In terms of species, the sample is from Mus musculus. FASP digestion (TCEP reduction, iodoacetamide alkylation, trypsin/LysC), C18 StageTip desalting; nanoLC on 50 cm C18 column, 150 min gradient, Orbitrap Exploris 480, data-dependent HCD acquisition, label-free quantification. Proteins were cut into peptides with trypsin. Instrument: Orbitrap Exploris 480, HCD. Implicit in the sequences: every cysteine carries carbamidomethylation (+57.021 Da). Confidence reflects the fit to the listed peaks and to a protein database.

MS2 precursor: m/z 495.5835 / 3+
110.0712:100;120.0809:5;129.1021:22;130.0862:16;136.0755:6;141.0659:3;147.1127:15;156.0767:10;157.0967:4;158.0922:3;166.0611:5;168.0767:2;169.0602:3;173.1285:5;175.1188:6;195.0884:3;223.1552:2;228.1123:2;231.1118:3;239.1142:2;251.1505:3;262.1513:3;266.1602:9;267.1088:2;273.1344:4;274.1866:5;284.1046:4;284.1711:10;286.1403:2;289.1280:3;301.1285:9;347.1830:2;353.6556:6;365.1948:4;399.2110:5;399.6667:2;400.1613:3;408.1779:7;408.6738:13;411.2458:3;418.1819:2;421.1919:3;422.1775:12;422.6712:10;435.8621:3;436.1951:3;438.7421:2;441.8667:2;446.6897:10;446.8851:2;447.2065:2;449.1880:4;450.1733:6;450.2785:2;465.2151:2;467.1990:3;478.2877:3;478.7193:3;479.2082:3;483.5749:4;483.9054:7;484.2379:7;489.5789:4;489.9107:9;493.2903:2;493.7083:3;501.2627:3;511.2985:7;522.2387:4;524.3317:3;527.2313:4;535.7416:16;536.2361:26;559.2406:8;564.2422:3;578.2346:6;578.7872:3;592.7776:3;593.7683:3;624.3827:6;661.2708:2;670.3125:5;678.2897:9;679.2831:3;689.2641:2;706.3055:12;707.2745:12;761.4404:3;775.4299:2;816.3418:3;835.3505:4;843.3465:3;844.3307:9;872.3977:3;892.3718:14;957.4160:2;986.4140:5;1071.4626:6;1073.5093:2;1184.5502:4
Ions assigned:
y1 +K	147.1127
y2 +H	284.1711
y4 +NI	511.2985
y5 +I	624.3827
y6 +H	761.4404
b5	467.1990
y1-H2O	129.1021
y1-NH3	130.0862
y2-H2O	266.1602
y4-H2O	493.2903
y8-NH3^2	501.2627
b2-H2O	168.0767
b2-NH3	169.0602
b5-H2O	449.1880
b5-NH3	450.1733
b6-NH3	578.2346
b6-H2O^2	289.1280
b7-NH3	707.2745
b8-H2O	843.3465
b8-NH3	844.3307
b8-H2O^2	422.1775
b8-NH3^2	422.6712
b9-NH3	957.4160
b9-H2O^2	478.7193
b9-NH3^2	479.2082
b10-NH3	1071.4626
b10-H2O^2	535.7416
b10-NH3^2	536.2361
b11-NH3	1184.5502
b11-NH3^2	592.7776
a2	158.0922
precursor-H2O^3	489.5789
precursor-NH3^3	489.9107
internal GH	195.0884
internal HI-CO	223.1552
internal EH-CO	239.1142
internal HI	251.1505
internal EH	267.1088
internal HIN	365.1948
Imm-H	110.0712
Sequences that fit:
#1 QGSGHQEHINIHK, high, 99%
Modified residues: none | Theoretical neutral mass: 1483.7280 Da | Share of listed intensity explained: 57% | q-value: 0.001 | Protein: Src substrate cortactin (Cttn, Q60598) | Location: 45-57 | Organism: Mus musculus | Neutral mass: 1483.729 Da | Peptide ends: one end was not made by the enzyme